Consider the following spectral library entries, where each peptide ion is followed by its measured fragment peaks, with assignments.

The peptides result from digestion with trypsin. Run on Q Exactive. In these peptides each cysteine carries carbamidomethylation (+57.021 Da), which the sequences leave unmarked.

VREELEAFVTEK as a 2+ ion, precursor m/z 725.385
101.071 34
102.056 40 imm E
110.071 17
120.081 200 imm F
129.103 138 y1-H2O
130.086 112 y1-NH3
136.076 26
147.113 159 y1
175.119 21
183.113 26 internal-VT-H2O
185.165 41
201.123 22 internal-VT
203.103 30 internal-TE-CO
213.160 12
215.140 11
231.098 24 internal-TE
239.151 23 b2-NH3
240.135 39
256.178 14 b2
258.145 137 y2-H2O
276.155 72 y2
301.188 37
330.182 18
359.193 21 y3-H2O
372.224 13
377.203 196 y3
405.212 13 b7-H2O++
439.231 11
476.272 71 y4
510.268 12
514.264 30 b4
587.811 30 b10++
623.342 23 y5
627.347 34 b5
661.851 31
673.332 14
694.379 24 y6
716.880 17
728.394 16 a6
739.354 10
756.389 235 b6
774.377 10
799.433 43 a7
810.404 12 b7-NH3
827.426 614 b7
831.400 103
946.510 208
974.496 870 b8
1045.569 348 a9
1073.564 311 b9
1102.589 11
1109.492 106
1130.594 82
1146.612 82 a10
1156.603 143 b10-H2O
1174.612 150 b10
1220.527 30
1237.549 26
1275.662 85 a11
1303.656 152 b11
1321.672 30
1413.733 17
1431.749 85
1449.761 999 precursor
ID confidence: near certain